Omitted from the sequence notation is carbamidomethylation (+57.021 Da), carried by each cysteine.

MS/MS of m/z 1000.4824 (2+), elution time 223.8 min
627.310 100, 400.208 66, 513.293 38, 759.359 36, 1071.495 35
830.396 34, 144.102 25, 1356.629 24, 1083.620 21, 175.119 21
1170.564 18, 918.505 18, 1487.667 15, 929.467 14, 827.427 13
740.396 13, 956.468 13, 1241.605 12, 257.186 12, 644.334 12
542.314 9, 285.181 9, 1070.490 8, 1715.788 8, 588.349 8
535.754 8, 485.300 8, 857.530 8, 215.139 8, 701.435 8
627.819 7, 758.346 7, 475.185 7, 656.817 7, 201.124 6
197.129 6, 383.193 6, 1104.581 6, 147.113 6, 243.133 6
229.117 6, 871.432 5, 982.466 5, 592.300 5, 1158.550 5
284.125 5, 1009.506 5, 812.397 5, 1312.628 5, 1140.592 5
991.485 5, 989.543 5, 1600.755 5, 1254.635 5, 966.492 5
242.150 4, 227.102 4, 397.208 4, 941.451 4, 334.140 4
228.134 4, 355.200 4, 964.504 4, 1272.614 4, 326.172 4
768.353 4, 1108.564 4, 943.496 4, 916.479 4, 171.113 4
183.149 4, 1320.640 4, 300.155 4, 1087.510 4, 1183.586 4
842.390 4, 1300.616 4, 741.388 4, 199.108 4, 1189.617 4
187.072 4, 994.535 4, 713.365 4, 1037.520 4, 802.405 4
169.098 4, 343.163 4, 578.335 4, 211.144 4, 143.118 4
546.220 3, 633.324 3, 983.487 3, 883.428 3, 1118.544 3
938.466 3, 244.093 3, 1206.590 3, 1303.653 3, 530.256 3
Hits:
1. [+42.0106]-ILDLM[+15.9949]DAVDESIPEPER, probability 85%
2. something else, probability 15%
Mods: acetylation on the N-terminus and oxidation on M5
Chemical formula: C85H138N20O33S
Calculated monoisotopic mass: 1998.9456 Da
Share of listed intensity explained: 38%
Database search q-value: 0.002
Residues whose order the peaks leave open: I1-M5, E14-E16
Labelled peaks: 627.310: y5, 759.359: b6, 1071.495: y9, 830.396: b7, 1356.629: y12, 175.119: y1, 1170.564: y10, 929.467: b8, 827.427: y7, 740.396: y6, 956.468: y8, 1241.605: y11, 644.334: b5, 802.405: a7, 938.466: y8-18, 530.256: y4

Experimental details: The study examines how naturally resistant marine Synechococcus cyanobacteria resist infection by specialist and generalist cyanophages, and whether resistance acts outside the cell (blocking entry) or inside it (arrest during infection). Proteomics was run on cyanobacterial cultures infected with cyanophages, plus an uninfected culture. The sample: organism: Synechococcus; treatment: cyanophage infection. Proteins were proteolysed with trypsin. Spectra were recorded on Q Exactive using HCD fragmentation.